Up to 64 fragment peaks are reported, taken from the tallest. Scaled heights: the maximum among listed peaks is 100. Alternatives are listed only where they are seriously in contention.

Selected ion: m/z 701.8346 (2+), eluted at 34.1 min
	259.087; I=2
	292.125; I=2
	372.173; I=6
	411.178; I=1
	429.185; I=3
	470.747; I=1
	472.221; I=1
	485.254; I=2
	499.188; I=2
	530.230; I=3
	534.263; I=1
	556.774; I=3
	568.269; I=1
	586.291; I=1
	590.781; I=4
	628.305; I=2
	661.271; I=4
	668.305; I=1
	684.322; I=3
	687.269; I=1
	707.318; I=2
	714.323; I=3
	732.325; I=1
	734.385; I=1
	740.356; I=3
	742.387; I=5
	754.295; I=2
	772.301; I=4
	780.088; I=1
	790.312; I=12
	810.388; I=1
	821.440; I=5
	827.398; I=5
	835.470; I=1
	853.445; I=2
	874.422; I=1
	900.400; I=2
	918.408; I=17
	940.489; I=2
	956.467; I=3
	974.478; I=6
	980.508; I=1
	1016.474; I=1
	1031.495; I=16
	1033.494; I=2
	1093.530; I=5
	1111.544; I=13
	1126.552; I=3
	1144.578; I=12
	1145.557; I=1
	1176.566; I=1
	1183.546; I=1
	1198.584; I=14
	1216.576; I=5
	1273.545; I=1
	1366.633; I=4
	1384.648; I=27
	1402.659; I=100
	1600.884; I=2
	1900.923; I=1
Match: EEILKEMTHSW
Chance of being right: 0.99
Modified residues: none; Molecular formula: C62H95N15O20S; Calculated monoisotopic mass: 1401.6599 Da; Mass error: -3.7 ppm; Bond coverage: 9 of 10; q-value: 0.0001; Source protein: AF4/FMR2 family member 1 (AFF1, P51825); Position in protein: 357-367; Taxon: Homo sapiens; Neutral mass: 1401.655 Da; Residues whose order the peaks leave open: none
Fragment ions:
292.125 → y2 +SW
429.185 → y3 +H
530.230 → y4 +T
661.271 → y5 +M
790.312 → y6 +E
918.408 → y7 +K
1031.495 → y8 +L
1144.578 → y9 +I
259.087 → b2 +EE
372.173 → b3 +I
485.254 → b4 +L
742.387 → b6 +KE
974.478 → b8 +MT
1111.544 → b9 +H
1198.584 → b10 +S
411.178 → y3-H2O
772.301 → y6-H2O
900.400 → y7-H2O
1126.552 → y9-H2O
628.305 → y10-H2O++
956.467 → b8-H2O
1093.530 → b9-H2O
590.781 → b10-H2O++
1402.659 → precursor
499.188 → int(EMTH)

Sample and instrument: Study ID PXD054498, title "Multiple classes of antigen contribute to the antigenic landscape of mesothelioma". The biological material was derived from Homo sapiens. Sample conditions: material: pleural effusion cells; clinical group: epithelioid malignant pleural mesothelioma; extract: HLA class I peptides (W6/32 immunoprecipitation). No protease was used to prepare these peptides. The measurements were made on Bruker Daltonics timsTOF series.